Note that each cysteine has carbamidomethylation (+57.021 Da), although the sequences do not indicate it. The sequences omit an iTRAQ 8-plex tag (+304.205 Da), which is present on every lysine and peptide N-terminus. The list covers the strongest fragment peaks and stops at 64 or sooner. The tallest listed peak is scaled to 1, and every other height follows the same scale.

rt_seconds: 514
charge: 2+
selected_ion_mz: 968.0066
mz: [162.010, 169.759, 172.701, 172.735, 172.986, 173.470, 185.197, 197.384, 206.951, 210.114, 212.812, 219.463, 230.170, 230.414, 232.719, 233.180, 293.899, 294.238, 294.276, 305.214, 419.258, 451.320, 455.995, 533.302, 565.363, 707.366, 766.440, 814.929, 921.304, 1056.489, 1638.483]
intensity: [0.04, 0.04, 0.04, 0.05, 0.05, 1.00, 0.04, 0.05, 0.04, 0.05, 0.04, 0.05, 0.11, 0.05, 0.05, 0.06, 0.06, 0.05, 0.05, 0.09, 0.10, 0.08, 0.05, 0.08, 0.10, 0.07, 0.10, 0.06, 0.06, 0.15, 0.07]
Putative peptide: NNSSSFDISNNK 99%
PTMs: only the fixed ones; Molecular formula: C67[13C]14H131N23[15N]2O29; Calculated mass: 1933.9955 Da; Explained intensity: 27%; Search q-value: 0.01; Taxon: Saccharomyces cerevisiae; Observed mass: 1933.999 Da
Peak annotations: y1+ 451.320, y2+ 565.363, y4+ 766.440, b1+ 419.258, b2+ 533.302, b4+ 707.366, b7+ 1056.489, intact tag 305.214

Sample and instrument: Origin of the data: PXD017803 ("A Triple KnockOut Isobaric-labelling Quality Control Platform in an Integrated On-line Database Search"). Species: Saccharomyces cerevisiae. The study presents a quality control platform for isobaric-tag (TMTpro) quantification built on a Triple Knock-Out yeast digest standard, in which knockout channels reveal ratio compression from ion interference. Labelled standard digests are acquired with different acquisition methods to compare interference and instrument performance. Yeast digests labelled with TMTpro following the SL-TMT protocol; analysed on Orbitrap Fusion/Fusion Lumos by real-time search SPS-MS3 or high-resolution MS2. Digested with trypsin. Ion dissociation was performed by HCD.